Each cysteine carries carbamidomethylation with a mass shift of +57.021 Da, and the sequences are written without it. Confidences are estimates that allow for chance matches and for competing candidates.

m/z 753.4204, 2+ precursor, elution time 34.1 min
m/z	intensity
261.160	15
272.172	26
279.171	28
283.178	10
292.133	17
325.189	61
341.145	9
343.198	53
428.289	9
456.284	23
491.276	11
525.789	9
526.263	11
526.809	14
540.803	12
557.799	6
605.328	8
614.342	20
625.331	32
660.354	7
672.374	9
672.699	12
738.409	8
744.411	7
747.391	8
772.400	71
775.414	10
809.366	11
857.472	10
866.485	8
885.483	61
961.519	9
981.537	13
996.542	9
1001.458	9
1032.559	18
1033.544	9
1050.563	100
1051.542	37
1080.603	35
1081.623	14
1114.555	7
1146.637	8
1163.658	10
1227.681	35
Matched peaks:
ion	m/z
y2	279.171
y9	1050.563
y9 2+	525.789
y10	1163.658
b3	343.198
b4	456.284
b9	981.537
b9 2+	491.276
b10	1080.603
b10 2+	540.803
b11	1227.681
b11 2+	614.342
y2-H2O	261.160
y9-H2O	1032.559
y9-NH3	1033.544
y10-NH3	1146.637
b3-H2O	325.189
b11-H2O 2+	605.328
a4	428.289
prec-H2O 2+	744.411
int PGK	283.178
int PGKQD	526.263
int PGKQDV	625.331
Suggested sequence: LTQLPGKQDVFLF (prob. 0.80)
Observed mass: 1504.826 Da

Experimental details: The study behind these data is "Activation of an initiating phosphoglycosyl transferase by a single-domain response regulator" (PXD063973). This one is from Myxococcus xanthus DK 1622. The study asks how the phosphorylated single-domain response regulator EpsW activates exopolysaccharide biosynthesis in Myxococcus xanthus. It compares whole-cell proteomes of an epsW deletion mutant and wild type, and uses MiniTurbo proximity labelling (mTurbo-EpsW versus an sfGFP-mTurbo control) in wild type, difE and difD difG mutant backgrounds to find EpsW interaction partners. Conditions of this sample: strain: DK1622 background; material: cells. For digestion, trypsin was used. Fragmentation by HCD; spectra measured on Orbitrap Exploris 480.